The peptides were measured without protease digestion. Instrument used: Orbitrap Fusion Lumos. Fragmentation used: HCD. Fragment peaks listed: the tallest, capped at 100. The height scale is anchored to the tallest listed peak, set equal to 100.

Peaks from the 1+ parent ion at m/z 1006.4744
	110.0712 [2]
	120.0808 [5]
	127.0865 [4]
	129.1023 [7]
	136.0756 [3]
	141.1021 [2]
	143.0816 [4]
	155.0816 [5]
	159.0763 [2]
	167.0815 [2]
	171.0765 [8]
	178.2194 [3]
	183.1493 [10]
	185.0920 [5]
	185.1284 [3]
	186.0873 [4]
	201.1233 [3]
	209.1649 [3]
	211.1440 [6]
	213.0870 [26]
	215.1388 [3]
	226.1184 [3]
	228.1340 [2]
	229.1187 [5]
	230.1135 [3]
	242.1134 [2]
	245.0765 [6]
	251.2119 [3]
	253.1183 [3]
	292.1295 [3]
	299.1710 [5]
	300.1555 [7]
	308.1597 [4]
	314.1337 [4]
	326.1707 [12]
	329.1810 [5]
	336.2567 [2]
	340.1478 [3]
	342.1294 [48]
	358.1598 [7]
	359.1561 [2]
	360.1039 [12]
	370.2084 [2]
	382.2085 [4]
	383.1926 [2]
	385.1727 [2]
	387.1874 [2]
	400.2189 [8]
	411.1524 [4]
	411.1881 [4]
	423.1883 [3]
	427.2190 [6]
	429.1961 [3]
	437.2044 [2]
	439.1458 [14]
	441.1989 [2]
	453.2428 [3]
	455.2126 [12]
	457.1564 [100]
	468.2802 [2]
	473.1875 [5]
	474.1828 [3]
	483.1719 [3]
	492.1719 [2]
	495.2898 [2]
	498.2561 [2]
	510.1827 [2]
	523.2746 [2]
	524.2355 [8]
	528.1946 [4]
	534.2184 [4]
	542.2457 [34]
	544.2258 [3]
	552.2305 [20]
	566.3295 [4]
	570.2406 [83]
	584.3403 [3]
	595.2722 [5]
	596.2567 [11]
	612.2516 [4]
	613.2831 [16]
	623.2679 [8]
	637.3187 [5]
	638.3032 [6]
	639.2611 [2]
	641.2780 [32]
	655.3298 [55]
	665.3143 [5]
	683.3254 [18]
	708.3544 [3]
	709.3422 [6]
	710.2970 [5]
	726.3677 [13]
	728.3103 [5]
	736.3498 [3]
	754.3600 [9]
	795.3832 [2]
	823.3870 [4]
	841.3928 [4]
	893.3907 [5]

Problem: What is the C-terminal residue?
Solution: Residue: phenylalanine (F).

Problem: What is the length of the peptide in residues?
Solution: The peptide has 9 residues.

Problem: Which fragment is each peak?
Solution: 253.1183: y2 | 893.3907: y8 | 211.1440: b2 | 326.1707: b3 | 455.2126: b4 | 570.2406: b5 | 683.3254: b6 | 754.3600: b7 | 841.3928: b8 | 437.2044: b4-H2O | 552.2305: b5-H2O | 665.3143: b6-H2O | 736.3498: b7-H2O | 823.3870: b8-H2O | 183.1493: a2 | 427.2190: a4 | 542.2457: a5 | 655.3298: a6 | 726.3677: a7 | 300.1555: int. DLA | 340.1478: int. EDL-H2O | 342.1294: int. PDE | 358.1598: int. EDL | 360.1039: int. DED | 387.1874: int. DLAS | 429.1961: int. EDLA | 457.1564: int. PDED | 473.1875: int. DEDL | 641.2780: int. PDEDLA | 120.0808: imm(F)

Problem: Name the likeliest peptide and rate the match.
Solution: {"LPDEDLASF": "99%"}